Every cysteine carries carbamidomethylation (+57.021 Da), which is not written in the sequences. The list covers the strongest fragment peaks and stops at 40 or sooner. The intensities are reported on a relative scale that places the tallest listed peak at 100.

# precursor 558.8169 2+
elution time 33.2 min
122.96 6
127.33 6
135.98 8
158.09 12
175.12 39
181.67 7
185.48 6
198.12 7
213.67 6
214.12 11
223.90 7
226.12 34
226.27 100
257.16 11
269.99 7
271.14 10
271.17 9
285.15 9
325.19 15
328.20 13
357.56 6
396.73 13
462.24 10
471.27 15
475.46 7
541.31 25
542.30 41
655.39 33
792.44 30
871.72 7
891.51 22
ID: PQVHIAPAQR (99%)
Mods: none
Monoisotopic mass: 1115.6200 Da
Error: -0.7 ppm
Matched intensity: 53%
Bond coverage: 6 of 9
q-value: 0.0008
From protein: DFDF domain-containing protein (CHLRE_08g378000v5, A0A2K3DHU8)
Neutral mass: 1115.619 Da
Specificity: one end was not made by the enzyme
Order taken from the database: P1-Q2, P7-Q9
Assigned peaks:
- y1, 175.12
- y4, 471.27
- y5, 542.30
- y6, 655.39
- y6++, 328.20
- y7, 792.44
- y7++, 396.73
- y8, 891.51
- b2, 226.12
- b3, 325.19
- b4, 462.24
- y1-NH3, 158.09
- a2, 198.12

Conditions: The study's record names Synechocystis sp. PCC 6803 and Chlamydomonas reinhardtii. Digitonin lysis, anti-VIPP1 (Protein A Dynabeads) or anti-FLAG M2 immunoprecipitation, SDS-PAGE, in-gel reduction, alkylation and trypsin digestion; nano-LC C18 with Orbitrap Exploris 480 FAIMS DDA or Orbitrap Astral DIA. Recorded for this sample: extract: co-immunoprecipitation eluate, in-gel trypsin digest. Protease: trypsin. The spectra were recorded with HCD fragmentation.